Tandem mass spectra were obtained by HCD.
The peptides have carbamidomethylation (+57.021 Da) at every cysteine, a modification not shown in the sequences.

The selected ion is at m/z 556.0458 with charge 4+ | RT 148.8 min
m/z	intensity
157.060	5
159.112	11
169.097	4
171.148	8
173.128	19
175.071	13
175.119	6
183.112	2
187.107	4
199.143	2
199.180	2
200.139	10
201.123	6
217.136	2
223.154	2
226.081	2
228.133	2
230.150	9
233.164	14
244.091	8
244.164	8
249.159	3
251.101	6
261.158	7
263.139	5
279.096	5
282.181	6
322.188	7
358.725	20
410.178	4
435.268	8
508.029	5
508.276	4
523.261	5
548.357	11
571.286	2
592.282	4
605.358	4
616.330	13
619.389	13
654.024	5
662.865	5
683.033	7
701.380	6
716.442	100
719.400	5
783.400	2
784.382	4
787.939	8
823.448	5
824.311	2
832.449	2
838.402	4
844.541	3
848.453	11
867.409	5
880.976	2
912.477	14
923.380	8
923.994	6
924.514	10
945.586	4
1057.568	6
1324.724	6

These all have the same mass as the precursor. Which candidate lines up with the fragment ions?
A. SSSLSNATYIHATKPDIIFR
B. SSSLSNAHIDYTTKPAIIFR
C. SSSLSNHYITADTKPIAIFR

B; SSSLSNAHIDYTTKPAIIFR. A count of matched b and y ions gives 11 for A, 20 for B and 15 for C.

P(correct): 99%
Assigned peaks: 716.442 = y(6); 358.725 = y(6)++; 173.128 = int(SL-CO); 233.164 = int(IF-CO); 616.330 = y(16)+++; 619.389 = y(5); 175.071 = b(2); 548.357 = y(4); 230.150 = int(TK); 244.091 = b(3)-H2O; 787.939 = y(13)++; 435.268 = y(3); 322.188 = y(2); 261.158 = int(IF); 282.181 = y(7)+++; 201.123 = int(SL); 175.119 = y(1); 251.101 = int(DY-CO); 923.994 = y(16)++; 1324.724 = y(11); 719.400 = y(12)++; 279.096 = int(DY); 654.024 = y(17)+++; 823.448 = y(14)++; 662.865 = y(11)++; 157.060 = b(2)-H2O; 410.178 = int(SNAH); 945.586 = y(8); 169.097 = int(PA); 605.358 = y(10)++; 844.541 = y(7); 183.112 = int(SL-H2O)